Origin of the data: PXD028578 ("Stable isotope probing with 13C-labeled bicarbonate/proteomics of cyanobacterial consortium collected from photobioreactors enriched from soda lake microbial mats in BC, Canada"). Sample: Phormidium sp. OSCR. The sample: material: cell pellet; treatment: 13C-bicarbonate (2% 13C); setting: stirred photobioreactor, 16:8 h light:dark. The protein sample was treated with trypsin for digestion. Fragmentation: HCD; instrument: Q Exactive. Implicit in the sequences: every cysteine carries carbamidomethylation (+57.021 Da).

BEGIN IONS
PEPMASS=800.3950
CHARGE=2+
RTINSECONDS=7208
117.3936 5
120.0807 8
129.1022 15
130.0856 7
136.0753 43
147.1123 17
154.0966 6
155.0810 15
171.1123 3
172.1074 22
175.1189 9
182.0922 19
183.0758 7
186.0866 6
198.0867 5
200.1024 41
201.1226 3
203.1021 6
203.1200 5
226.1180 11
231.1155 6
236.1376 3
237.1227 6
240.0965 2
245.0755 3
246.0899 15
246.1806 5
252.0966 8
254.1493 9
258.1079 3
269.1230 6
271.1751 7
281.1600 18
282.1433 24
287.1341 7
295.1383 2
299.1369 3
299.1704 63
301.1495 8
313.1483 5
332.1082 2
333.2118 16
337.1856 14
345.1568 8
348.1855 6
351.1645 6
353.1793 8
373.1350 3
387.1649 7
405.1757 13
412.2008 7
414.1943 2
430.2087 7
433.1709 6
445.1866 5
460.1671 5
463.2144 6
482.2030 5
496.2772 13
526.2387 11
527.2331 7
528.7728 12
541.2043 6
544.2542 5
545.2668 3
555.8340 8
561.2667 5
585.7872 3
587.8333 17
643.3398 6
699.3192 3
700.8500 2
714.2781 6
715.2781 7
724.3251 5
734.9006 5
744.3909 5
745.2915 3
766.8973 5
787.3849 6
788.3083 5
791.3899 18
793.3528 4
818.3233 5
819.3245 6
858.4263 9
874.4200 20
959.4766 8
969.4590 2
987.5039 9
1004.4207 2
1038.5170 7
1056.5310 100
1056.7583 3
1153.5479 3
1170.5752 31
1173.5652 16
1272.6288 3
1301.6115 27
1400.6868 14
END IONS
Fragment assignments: imm F at 120.0807, y1-H2O+ at 129.1022, y1-NH3+ at 130.0856, imm Y at 136.0753, y1+ at 147.1123, int. AV at 171.1123, a2+ at 172.1074, b2-H2O+ at 182.0922, b2-NH3+ at 183.0758, b2+ at 200.1024, int. VM-CO at 203.1200, int. VM at 231.1155, int. MN at 246.0899, y2+ at 246.1806, a3+ at 271.1751, b3-H2O+ at 281.1600, b3-NH3+ at 282.1433, int. NPT-H2O at 295.1383, b3+ at 299.1704, int. NPT at 313.1483, y3+ at 333.2118, int. VMN at 345.1568, b4-H2O+ at 412.2008, int. PTNT at 414.1943, b4+ at 430.2087, y4+ at 496.2772, b5-H2O+ at 526.2387, b5-NH3+ at 527.2331, y9++ at 528.7728, b5+ at 544.2542, int. PTNTF at 561.2667, y10++ at 585.7872, y5+ at 643.3398, y12++ at 700.8500, int. PTNTFY at 724.3251, y6+ at 744.3909, p-H2O++ at 791.3899, y7+ at 858.4263, y8+ at 959.4766, y9-H2O+ at 1038.5170, y9+ at 1056.5310, y10-NH3+ at 1153.5479, y10+ at 1170.5752, y11+ at 1301.6115, y12+ at 1400.6868
Best candidate: QAVMNPTNTFYSVK - 99%
Calculated mass: 1598.7763 Da
Error: -0.5 ppm
Intensity explained: 65%
Precursor neutral mass: 1598.775 Da